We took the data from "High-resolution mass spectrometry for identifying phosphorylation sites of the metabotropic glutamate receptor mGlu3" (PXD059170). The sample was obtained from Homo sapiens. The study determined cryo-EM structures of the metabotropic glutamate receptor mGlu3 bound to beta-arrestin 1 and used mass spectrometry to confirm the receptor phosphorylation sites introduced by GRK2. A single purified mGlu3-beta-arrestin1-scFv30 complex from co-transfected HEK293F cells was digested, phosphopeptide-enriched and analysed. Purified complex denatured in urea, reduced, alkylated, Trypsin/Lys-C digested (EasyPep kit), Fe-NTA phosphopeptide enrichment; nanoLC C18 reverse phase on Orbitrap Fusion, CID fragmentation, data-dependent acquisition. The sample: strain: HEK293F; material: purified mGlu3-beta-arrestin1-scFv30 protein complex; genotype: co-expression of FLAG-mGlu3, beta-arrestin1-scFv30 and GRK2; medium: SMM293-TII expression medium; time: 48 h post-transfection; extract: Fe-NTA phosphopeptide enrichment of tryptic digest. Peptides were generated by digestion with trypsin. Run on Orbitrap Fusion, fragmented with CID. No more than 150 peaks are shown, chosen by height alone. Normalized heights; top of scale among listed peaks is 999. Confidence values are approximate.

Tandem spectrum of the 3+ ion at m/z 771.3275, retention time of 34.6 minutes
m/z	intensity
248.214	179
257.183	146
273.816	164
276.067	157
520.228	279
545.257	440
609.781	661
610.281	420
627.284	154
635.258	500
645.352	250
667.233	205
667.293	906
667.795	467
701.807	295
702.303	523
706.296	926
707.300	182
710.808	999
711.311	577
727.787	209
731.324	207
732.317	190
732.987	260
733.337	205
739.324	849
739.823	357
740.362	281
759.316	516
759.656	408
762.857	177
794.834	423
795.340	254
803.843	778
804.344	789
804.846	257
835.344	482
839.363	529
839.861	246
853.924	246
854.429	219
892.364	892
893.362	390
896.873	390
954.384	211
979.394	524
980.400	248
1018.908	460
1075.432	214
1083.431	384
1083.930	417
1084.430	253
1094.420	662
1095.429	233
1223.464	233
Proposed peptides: {"FRNQVEEDAEDSGEADDEEK": "almost certain, 99%"}
Modified residues: none | Calculated monoisotopic mass: 2310.9360 Da | Precursor mass error: +10.7 ppm | Share of listed intensity explained: 81% | Cleavages seen: 12 of 19 | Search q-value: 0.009 | Source protein: WD repeat and HMG-box DNA-binding protein 1 (WDHD1, O75717) | Taxon: Homo sapiens | Order taken from the database: F1-V5, E6-A9
Peak annotations:
* 520.228 = y_4
* 545.257 = b_9^2
* 609.781 = b_10^2
* 610.281 = b_10^2 iso1
* 635.258 = y_5
* 645.352 = b_5
* 667.293 = b_11^2
* 667.795 = b_11^2 iso1
* 701.807 = b_12-H2O^2
* 702.303 = b_12-NH3^2
* 706.296 = y_6
* 707.300 = y_6 iso1
* 710.808 = b_12^2
* 711.311 = b_12^2 iso1
* 739.324 = b_13^2
* 739.823 = b_13^2 iso1
* 794.834 = b_14-H2O^2
* 795.340 = b_14-H2O^2 iso1
* 803.843 = b_14^2
* 804.344 = b_14^2 iso1
* 804.846 = b_14^2 iso2
* 835.344 = y_7
* 839.363 = b_15^2
* 839.861 = b_15^2 iso1
* 892.364 = y_8
* 893.362 = y_8 iso1
* 896.873 = b_16^2
* 954.384 = b_17^2
* 979.394 = y_9
* 980.400 = y_9 iso1
* 1018.908 = b_18^2
* 1083.431 = b_19^2
* 1083.930 = b_19^2 iso1
* 1084.430 = b_19^2 iso2
* 1094.420 = y_10
* 1095.429 = y_10 iso1
* 1223.464 = y_11